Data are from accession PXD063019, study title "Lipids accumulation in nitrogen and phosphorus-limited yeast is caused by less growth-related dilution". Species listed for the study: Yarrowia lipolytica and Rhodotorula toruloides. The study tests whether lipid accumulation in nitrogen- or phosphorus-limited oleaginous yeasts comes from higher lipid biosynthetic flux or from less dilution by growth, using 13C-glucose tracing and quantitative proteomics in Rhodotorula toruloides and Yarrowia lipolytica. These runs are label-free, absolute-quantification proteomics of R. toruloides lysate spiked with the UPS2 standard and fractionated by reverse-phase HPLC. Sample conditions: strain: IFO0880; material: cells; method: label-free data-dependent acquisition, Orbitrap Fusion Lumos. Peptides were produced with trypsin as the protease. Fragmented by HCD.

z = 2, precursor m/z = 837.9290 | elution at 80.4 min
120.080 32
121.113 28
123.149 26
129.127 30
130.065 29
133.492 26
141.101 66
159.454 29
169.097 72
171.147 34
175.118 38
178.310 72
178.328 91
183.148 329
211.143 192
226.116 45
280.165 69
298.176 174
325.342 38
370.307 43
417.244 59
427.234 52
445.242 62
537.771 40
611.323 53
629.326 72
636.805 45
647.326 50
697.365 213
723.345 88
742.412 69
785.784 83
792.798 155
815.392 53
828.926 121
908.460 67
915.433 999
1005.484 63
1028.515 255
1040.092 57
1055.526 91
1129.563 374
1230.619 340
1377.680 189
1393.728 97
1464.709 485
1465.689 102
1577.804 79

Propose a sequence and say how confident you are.
PLSFTTLPNC(nem)TLSR
Conf.: firm, 99%

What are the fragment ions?
y1 +R = 175.118; y7 = 915.433; y8 +L = 1028.515; y9 +T = 1129.563; y10 +T = 1230.619; y11 +F = 1377.680; y12 +S = 1464.709; y13 +L = 1577.804; b2 +PL = 211.143; b3 +S = 298.176; b4 +F = 445.242; b3-H2O = 280.165; b4-H2O = 427.234; b6-H2O = 629.326; b7-H2O = 742.412; a2 = 183.148; prec-H2O++ = 828.926; immonium F = 120.080

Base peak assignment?
That peak, m/z 915.433, is y7: the last 7 residues (PNCTLSR), charge 1+.

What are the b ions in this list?
b2, b3 and b4.